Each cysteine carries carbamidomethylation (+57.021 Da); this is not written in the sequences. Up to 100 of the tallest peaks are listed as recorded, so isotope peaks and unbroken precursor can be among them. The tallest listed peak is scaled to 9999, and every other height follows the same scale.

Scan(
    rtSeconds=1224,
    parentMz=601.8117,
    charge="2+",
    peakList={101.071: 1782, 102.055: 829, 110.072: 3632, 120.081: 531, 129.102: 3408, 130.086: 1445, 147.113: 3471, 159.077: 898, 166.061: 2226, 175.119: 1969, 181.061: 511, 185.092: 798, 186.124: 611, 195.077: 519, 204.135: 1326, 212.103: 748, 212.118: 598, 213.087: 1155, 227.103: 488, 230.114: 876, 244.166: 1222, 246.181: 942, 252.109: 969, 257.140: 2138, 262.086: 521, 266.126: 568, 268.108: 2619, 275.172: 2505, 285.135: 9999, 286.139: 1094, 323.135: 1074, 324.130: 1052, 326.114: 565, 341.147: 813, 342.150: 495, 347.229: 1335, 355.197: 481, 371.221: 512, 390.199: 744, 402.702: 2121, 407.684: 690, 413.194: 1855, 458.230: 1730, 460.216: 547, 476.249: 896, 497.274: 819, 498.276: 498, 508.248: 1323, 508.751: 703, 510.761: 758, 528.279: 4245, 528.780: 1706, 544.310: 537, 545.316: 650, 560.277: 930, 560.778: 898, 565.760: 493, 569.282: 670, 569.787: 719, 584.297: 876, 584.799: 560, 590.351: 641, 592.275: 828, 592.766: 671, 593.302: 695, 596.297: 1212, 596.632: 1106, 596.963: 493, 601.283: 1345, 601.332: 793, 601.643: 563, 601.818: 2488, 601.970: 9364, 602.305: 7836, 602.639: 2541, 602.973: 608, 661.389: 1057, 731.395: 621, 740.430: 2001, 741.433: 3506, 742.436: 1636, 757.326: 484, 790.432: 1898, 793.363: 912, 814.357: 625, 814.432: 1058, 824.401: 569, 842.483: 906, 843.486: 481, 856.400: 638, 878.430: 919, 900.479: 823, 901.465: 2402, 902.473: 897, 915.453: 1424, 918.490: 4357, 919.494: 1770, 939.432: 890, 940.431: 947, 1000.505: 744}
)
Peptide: FHQEASGVTVK
Confidence: 99%
Mods: none | Molecular formula: C53H83N15O17 | Theoretical neutral mass: 1201.6091 Da | Error: -0.2 ppm | Matched intensity: 39% | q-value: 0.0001 | Stretches of unproven order: S6-G7
Annotated peaks: 147.11: y1, 246.18: y2, 347.23: y3, 590.35: y6, 661.39: y7, 790.43: y8, 918.49: y9, 528.28: y10²⁺, 285.14: b2, 413.19: b3, 757.33: b7, 856.40: b8, 129.10: y1-H2O, 130.09: y1-NH3, 900.48: y9-H2O, 901.47: y9-NH3, 939.43: b9-H2O, 257.14: a2, 593.30: prec-NH3²⁺, 101.07: Imm-Q, 102.06: Imm-E, 110.07: Imm-H, 120.08: Imm-F, 286.14: b2 M+1, 528.78: y10²⁺ M+1, 902.47: y9-NH3 M+1, 919.49: y9 M+1, 940.43: b9-H2O M+1

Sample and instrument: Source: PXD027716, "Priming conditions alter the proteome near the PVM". The sample was sourced from Mus musculus. The study maps proteins near the Toxoplasma gondii parasitophorous vacuole membrane in infected mouse bone marrow-derived dendritic cells primed in different ways (unprimed, Pam3CSK4, IFN gamma, IFN gamma plus Pam3CSK4). Vacuole membrane regions or GBP2-positive vacuole regions were photo-biotinylated by AutoSTOMP, enriched and identified by label-free proteomics. Only one run is deposited here. The sample: strain: T. gondii ME49 expressing GFP and luciferase; material: bone marrow-derived dendritic cells; treatment: Toxoplasma gondii infection; time: 2 h post-infection. Peptides were produced with trypsin as the protease. The spectra come from Q Exactive HF, and fragmentation was by HCD.